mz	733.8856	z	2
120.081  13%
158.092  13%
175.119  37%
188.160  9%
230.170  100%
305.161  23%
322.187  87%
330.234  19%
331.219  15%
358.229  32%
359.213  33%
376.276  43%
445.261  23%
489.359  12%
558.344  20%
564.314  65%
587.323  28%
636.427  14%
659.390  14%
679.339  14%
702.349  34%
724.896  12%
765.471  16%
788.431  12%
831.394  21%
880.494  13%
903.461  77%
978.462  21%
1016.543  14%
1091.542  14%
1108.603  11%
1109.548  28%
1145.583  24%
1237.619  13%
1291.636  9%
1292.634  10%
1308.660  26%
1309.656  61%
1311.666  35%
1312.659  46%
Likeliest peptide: [+229.1629]-QSLTEDLEFR 99%
Mods: a TMT 6/10/11-plex tag on the N-terminus | Mass error: -3.3 ppm | Matched intensity: 57% | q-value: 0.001 | Order not fixed by the main ion series: none
Fragment ions:
120.081  13% imm F
158.092  13% y1-NH3
175.119  37% y1
188.160  9% ?
230.170  100% whole tag
305.161  23% y2-NH3
322.187  87% y2
330.234  19% a1
331.219  15% ?
358.229  32% b1
359.213  33% ?
376.276  43% ?
445.261  23% b2
489.359  12% ?
558.344  20% b3
564.314  65% y4
587.323  28% ?
636.427  14% ?
659.390  14% b4
679.339  14% y5
702.349  34% ?
724.896  12% ?
765.471  16% ?
788.431  12% b5
831.394  21% ?
880.494  13% ?
903.461  77% b6
978.462  21% ?
1016.543  14% b7
1091.542  14% y9-H2O
1108.603  11% ?
1109.548  28% y9
1145.583  24% b8
1237.619  13% ?
1291.636  9% ?
1292.634  10% ?
1308.660  26% ?
1309.656  61% ?
1311.666  35% ?
1312.659  46% ?

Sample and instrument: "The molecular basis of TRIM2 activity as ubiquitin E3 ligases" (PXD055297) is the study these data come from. The study's record names Homo sapiens and Mus musculus. Conditions of this sample: method: TMT isobaric labelling, high pH reversed-phase fractionation, nanoLC-MS/MS DDA; fraction: fraction 7. Digestion protease: trypsin. Method used for fragmentation: HCD.